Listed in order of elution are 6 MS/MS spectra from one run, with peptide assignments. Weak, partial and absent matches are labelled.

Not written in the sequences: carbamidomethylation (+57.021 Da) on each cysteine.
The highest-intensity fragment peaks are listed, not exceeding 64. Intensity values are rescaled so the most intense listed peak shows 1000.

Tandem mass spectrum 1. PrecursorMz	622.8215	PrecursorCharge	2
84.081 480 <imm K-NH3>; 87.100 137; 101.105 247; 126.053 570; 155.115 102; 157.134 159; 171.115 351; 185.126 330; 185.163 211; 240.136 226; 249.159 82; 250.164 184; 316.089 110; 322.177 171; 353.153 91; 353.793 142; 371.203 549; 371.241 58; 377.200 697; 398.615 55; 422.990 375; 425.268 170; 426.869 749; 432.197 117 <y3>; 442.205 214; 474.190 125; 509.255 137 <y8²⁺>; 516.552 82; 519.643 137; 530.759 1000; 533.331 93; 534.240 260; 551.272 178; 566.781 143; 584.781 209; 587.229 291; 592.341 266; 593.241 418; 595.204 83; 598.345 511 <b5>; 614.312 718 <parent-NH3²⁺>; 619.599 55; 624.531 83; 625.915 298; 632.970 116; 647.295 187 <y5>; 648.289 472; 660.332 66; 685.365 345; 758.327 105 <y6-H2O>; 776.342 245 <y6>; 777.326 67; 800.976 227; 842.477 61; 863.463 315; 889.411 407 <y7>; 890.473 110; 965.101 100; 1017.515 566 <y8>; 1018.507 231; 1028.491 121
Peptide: NLKIETNPCR
Match probability: 99%
Theoretical neutral mass: 1243.6343 Da
Precursor error: -4.7 ppm
Matched intensity: 23%
Order not fixed by the main ion series: N1-L2, T6-N7, P8-R10

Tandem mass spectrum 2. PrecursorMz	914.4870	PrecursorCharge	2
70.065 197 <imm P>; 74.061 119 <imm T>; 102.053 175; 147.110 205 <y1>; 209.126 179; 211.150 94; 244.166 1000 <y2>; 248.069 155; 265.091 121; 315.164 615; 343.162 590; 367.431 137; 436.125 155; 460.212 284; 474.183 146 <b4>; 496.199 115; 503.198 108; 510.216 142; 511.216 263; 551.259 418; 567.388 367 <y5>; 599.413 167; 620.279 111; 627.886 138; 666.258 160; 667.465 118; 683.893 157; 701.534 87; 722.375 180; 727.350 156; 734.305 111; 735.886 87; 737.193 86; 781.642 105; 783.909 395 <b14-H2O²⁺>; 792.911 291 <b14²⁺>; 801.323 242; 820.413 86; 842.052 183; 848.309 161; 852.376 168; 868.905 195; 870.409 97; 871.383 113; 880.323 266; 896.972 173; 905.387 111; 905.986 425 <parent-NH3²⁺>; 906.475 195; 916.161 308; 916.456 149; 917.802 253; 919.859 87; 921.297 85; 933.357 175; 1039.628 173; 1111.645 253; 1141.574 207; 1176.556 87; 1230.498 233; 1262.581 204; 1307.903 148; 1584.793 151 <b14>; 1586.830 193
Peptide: NTEEVDTEKKSPILPK
Match probability: 90%
Theoretical neutral mass: 1826.9626 Da
Precursor error: -1.7 ppm
Matched intensity: 25%
Order not fixed by the main ion series: N1-E4, V5-S11, P12-L14

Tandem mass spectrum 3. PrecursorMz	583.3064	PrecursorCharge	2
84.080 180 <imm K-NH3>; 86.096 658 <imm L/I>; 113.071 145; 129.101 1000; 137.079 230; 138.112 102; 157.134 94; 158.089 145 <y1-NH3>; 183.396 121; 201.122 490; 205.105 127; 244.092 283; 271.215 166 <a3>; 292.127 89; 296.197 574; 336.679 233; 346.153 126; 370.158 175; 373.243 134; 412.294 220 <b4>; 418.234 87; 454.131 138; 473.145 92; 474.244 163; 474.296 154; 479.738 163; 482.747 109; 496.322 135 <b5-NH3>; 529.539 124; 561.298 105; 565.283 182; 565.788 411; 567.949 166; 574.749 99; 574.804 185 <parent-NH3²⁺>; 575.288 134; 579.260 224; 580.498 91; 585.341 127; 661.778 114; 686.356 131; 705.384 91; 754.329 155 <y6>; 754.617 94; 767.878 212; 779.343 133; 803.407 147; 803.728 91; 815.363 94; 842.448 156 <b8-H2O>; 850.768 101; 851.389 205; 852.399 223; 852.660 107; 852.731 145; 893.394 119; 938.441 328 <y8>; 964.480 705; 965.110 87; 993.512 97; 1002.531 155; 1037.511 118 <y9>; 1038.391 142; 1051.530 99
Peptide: KVALTDMTMR
Match probability: 90%
Theoretical neutral mass: 1164.5995 Da
Precursor error: -1.1 ppm
Matched intensity: 20%
Order not fixed by the main ion series: A3-L4, T5-R10

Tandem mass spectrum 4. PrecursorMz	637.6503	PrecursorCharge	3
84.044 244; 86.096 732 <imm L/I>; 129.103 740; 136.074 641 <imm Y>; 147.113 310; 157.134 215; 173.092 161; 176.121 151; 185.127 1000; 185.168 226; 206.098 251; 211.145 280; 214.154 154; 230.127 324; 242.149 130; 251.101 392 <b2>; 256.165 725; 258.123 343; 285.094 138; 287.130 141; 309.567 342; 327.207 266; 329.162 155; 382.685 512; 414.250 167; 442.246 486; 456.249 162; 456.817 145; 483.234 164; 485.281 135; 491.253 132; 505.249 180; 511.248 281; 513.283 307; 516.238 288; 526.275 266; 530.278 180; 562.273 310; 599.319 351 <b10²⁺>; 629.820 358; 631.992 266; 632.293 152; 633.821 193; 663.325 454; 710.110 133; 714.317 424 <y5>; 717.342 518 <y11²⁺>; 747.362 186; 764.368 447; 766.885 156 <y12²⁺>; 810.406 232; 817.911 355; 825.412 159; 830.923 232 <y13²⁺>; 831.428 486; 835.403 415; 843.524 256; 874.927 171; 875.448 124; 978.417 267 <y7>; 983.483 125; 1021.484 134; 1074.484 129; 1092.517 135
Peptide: YSKVIRADTYFDNYR
Match probability: 90%
Theoretical neutral mass: 1909.9323 Da
Precursor error: -1.7 ppm
Matched intensity: 20%
Order not fixed by the main ion series: Y1-S2, I5-D8, T9-Y10, F11-R15

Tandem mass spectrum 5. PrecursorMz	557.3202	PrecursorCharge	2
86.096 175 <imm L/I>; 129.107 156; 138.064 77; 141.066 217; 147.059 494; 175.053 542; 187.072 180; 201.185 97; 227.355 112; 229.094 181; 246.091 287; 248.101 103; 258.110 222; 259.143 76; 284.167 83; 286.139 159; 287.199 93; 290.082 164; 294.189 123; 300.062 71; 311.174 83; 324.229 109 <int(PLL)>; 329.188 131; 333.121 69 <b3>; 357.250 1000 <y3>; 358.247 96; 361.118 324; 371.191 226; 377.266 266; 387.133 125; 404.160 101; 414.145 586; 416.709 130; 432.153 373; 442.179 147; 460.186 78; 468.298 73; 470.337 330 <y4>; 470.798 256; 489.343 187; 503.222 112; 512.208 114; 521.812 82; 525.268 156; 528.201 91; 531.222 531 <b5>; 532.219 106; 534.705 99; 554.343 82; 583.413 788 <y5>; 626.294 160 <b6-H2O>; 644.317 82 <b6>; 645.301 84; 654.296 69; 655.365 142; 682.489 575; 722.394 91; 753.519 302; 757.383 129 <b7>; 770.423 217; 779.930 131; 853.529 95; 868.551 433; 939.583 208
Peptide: GQM[+15.9949]TPLLLPK
Match probability: 80%

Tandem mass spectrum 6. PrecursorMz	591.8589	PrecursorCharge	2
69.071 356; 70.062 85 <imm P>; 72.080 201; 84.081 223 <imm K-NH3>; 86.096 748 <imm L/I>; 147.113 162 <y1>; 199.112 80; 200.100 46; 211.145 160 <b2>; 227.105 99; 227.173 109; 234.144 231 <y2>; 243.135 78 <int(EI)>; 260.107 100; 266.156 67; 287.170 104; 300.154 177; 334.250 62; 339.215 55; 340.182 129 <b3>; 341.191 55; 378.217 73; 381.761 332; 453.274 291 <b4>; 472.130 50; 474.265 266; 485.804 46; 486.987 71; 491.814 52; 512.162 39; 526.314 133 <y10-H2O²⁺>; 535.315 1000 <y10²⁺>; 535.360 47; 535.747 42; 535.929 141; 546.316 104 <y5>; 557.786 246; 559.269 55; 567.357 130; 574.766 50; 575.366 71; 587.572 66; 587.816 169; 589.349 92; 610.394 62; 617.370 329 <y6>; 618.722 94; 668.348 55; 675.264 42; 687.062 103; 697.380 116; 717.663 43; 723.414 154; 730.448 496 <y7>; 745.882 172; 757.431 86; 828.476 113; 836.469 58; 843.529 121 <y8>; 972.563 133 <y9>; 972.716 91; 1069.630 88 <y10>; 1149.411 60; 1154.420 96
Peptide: IPEIIAQAISK
Match probability: 99%
Theoretical neutral mass: 1181.7020 Da
Precursor error: +1.1 ppm
Matched intensity: 48%
Order not fixed by the main ion series: Q7-I9

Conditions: Proteins were cut into peptides with trypsin. Method used for fragmentation: CID.